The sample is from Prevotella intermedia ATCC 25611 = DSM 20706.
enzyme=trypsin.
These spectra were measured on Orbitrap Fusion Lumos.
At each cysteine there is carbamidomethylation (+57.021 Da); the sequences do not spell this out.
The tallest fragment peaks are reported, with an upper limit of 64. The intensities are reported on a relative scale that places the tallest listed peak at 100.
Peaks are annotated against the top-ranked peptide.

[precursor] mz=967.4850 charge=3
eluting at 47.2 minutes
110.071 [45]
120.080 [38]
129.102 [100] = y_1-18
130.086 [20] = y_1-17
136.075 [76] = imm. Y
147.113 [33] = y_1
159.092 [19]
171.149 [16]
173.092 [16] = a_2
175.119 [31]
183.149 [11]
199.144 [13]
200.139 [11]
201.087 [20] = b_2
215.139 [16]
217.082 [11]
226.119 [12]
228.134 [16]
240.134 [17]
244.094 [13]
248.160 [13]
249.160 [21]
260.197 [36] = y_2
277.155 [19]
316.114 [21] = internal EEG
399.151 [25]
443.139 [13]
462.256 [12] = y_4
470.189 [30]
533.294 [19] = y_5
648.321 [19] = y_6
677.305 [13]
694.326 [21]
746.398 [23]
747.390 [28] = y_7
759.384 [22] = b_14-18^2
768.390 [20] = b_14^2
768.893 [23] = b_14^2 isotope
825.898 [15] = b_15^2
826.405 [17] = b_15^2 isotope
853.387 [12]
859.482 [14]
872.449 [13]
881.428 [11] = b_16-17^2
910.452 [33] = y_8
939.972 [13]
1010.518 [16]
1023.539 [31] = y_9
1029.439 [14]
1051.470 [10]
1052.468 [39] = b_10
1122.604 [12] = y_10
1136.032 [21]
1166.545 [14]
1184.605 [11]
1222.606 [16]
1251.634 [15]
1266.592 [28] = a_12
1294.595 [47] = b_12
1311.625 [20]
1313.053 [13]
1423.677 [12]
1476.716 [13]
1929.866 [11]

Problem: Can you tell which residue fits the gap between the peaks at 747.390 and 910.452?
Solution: gap=163.062; residue=tyrosine (Y); residue mass=163.063

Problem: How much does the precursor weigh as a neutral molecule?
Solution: 2899.433 Da, the result of (m/z minus 1.00728) times 3.

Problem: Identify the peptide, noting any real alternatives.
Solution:
  AEEGEPRPADIEKLDQVLYVDASDLK (confidence 0.99)

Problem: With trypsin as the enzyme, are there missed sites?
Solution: The peptide has 1, after K13.

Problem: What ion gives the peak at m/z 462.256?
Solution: What appears at m/z 462.256 is y_4, namely the last 4 residues (SDLK), charge 1+.